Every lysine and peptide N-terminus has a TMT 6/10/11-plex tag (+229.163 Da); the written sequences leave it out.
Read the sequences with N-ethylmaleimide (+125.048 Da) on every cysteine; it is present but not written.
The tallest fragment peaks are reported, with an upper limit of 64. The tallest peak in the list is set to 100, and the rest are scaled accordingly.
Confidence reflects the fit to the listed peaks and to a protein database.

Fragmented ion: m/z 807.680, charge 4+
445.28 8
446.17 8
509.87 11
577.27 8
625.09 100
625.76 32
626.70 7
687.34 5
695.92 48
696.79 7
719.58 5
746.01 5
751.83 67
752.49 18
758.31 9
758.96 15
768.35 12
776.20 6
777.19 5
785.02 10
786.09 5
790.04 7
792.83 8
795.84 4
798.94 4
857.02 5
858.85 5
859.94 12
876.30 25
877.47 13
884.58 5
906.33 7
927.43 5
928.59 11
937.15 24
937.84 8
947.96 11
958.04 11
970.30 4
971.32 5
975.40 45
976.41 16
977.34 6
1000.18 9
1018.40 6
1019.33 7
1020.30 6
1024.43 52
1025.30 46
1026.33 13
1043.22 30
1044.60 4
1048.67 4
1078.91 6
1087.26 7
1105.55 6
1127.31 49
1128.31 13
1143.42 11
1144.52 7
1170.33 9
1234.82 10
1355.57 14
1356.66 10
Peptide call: SEMCAVPAPDKPALSEEEVERK [almost certain, 99%]
Modified residues: only the fixed ones; Chemical formula: C131[13C]12H234N31[15N]3O45S2; Share of listed intensity explained: 59%
Marked peaks: y5²⁺ = 445.28, y6 +E = 1018.40, y6²⁺ = 509.87, y11²⁺ = 758.31, y12²⁺ +K = 937.15, y12³⁺ = 625.09, y14²⁺ +PD = 1043.22, y14³⁺ = 695.92, y16²⁺ +PA = 1127.31, y16³⁺ = 751.83, y17³⁺ +V = 785.02, y19³⁺ +CA = 884.58, y21³⁺ +EM = 971.32, b2 +SE = 446.17, b3 +M = 577.27, b5 +CA = 876.30, b6 +V = 975.40, b8 +PA = 1143.42, b10 +PD = 1355.57, b11²⁺ +K = 857.02, b16²⁺ = 1105.55, b17²⁺ +E = 1170.33, b18²⁺ or y8 = 1234.82, b5 isotope = 877.47, b6 isotope = 976.41, b8 isotope = 1144.52, b10 isotope = 1356.66

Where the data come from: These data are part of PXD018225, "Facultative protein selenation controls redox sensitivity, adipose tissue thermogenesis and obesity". The material is from Mus musculus. The proteins were cleaved with trypsin. The mass spectrometer used was LTQ Orbitrap Velos, with CID as the fragmentation method. Expect fragment mass errors of up to 0.5 m/z.